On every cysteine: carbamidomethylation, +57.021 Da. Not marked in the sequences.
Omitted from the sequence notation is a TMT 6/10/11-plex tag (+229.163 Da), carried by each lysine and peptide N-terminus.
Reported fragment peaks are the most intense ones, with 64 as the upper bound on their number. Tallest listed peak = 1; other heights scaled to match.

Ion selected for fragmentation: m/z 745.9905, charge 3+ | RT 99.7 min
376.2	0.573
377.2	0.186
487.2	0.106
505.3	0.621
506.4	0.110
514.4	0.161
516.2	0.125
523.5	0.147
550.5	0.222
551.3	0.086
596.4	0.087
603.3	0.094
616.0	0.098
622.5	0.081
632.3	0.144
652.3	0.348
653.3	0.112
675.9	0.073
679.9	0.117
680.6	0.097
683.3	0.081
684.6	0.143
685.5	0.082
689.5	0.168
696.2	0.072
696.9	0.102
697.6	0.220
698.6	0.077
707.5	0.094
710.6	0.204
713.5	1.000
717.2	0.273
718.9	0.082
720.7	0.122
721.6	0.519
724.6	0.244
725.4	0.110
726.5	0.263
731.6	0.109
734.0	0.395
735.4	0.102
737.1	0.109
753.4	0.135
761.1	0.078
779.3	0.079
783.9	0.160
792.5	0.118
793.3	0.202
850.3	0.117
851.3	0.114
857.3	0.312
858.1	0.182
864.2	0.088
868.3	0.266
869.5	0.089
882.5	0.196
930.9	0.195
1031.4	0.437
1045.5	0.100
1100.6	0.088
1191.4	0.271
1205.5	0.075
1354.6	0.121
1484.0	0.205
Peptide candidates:
* S[Phospho]PDTSAYCYETM[Oxidation]EK (moderate)
* SPDT[Phospho]SAYCYETM[Oxidation]EK (very weak)
* SPDTS[Phospho]AYCYETM[Oxidation]EK (very weak)
Positional isomers that this scan does not fully resolve.
Protein: Microtubule-associated protein 1B (Map1b, P14873) | Measured neutral mass: 2234.950 Da
Annotated peaks for the leading candidate:
376.2	0.573 [y_1]
377.2	0.186 [y_1 13C]
487.2	0.106 [n/a]
505.3	0.621 [y_2]
506.4	0.110 [y_2 13C]
514.4	0.161 [n/a]
516.2	0.125 [b_7²⁺]
523.5	0.147 [y_6²⁺]
550.5	0.222 [n/a]
551.3	0.086 [n/a]
596.4	0.087 [b_8²⁺]
603.3	0.094 [y_7²⁺]
616.0	0.098 [n/a]
622.5	0.081 [n/a]
632.3	0.144 [n/a]
652.3	0.348 [y_3]
653.3	0.112 [y_3 13C]
675.9	0.073 [y_8-H2O²⁺]
679.9	0.117 [n/a]
680.6	0.097 [n/a]
683.3	0.081 [n/a]
684.6	0.143 [n/a]
685.5	0.082 [n/a]
689.5	0.168 [n/a]
696.2	0.072 [n/a]
696.9	0.102 [n/a]
697.6	0.220 [n/a]
698.6	0.077 [n/a]
707.5	0.094 [n/a]
710.6	0.204 [n/a]
713.5	1.000 [parent-H3PO4³⁺]
717.2	0.273 [n/a]
718.9	0.082 [n/a]
720.7	0.122 [y_9²⁺]
721.6	0.519 [n/a]
724.6	0.244 [n/a]
725.4	0.110 [n/a]
726.5	0.263 [n/a]
731.6	0.109 [n/a]
734.0	0.395 [n/a]
735.4	0.102 [y_4-H2O]
737.1	0.109 [n/a]
753.4	0.135 [y_4]
761.1	0.078 [n/a]
779.3	0.079 [b_5-H2O]
783.9	0.160 [b_11-H2O²⁺]
792.5	0.118 [n/a]
793.3	0.202 [n/a]
850.3	0.117 [b_6-H2O]
851.3	0.114 [n/a]
857.3	0.312 [b_12-H2O²⁺]
858.1	0.182 [n/a]
864.2	0.088 [n/a]
868.3	0.266 [b_6]
869.5	0.089 [b_6 13C]
882.5	0.196 [y_5]
930.9	0.195 [b_13²⁺]
1031.4	0.437 [b_7]
1045.5	0.100 [y_6]
1100.6	0.088 [n/a]
1191.4	0.271 [b_8]
1205.5	0.075 [y_7]
1354.6	0.121 [b_9]
1484.0	0.205 [n/a]

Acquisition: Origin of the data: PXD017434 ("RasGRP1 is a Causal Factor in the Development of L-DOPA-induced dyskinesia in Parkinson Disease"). Source organism: Mus musculus. Sample details: material: striatum; treatment: L-DOPA; extract: phosphopeptide enrichment (Fe-NTA). The digest was prepared with trypsin. Instrument: Orbitrap Fusion; fragmentation: CID. Expect fragment mass errors of up to 0.5 m/z.